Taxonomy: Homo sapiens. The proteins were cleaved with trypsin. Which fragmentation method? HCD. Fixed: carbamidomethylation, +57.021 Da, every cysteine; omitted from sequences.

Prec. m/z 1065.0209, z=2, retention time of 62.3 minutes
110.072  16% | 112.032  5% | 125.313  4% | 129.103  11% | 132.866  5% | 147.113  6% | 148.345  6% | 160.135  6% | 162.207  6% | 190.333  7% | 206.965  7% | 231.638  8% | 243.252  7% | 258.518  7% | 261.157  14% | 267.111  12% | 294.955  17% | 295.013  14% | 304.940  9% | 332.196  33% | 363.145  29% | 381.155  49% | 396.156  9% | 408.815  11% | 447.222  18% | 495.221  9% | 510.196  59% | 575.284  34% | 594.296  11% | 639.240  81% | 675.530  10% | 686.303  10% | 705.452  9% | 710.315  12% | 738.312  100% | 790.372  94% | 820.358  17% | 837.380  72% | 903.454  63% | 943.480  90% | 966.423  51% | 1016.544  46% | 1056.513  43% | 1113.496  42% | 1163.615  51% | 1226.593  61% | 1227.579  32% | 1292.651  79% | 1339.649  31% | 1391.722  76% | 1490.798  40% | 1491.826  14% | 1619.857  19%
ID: NEHEEVVEFLLSQGADANK
Certainty: high
Theoretical neutral mass: 2128.0073 Da
Precursor mass error: +9.4 ppm
Matched intensity: 88%
Measured neutral mass: 2128.027 Da
Peak labels:
110.072  16% = imm(H) | 112.032  5% = n/a | 125.313  4% = n/a | 129.103  11% = y1-H2O | 132.866  5% = n/a | 147.113  6% = y1 | 148.345  6% = n/a | 160.135  6% = n/a | 162.207  6% = n/a | 190.333  7% = n/a | 206.965  7% = n/a | 231.638  8% = n/a | 243.252  7% = n/a | 258.518  7% = n/a | 261.157  14% = y2 | 267.111  12% = internal-EH | 294.955  17% = n/a | 295.013  14% = n/a | 304.940  9% = n/a | 332.196  33% = y3 | 363.145  29% = b3-H2O | 381.155  49% = b3 | 396.156  9% = internal-EHE | 408.815  11% = n/a | 447.222  18% = y4 | 495.221  9% = internal-HEEV | 510.196  59% = b4 | 575.284  34% = y6 | 594.296  11% = n/a | 639.240  81% = b5 | 675.530  10% = n/a | 686.303  10% = y7-NH3 | 705.452  9% = n/a | 710.315  12% = a6 | 738.312  100% = b6 | 790.372  94% = y8 | 820.358  17% = b7-NH3 | 837.380  72% = b7 | 903.454  63% = y9 | 943.480  90% = y17²⁺ | 966.423  51% = b8 | 1016.544  46% = y10 | 1056.513  43% = parent-NH3²⁺ | 1113.496  42% = b9 | 1163.615  51% = y11 | 1226.593  61% = b10 | 1227.579  32% = n/a | 1292.651  79% = y12 | 1339.649  31% = b11 | 1391.722  76% = y13 | 1490.798  40% = y14 | 1491.826  14% = n/a | 1619.857  19% = y15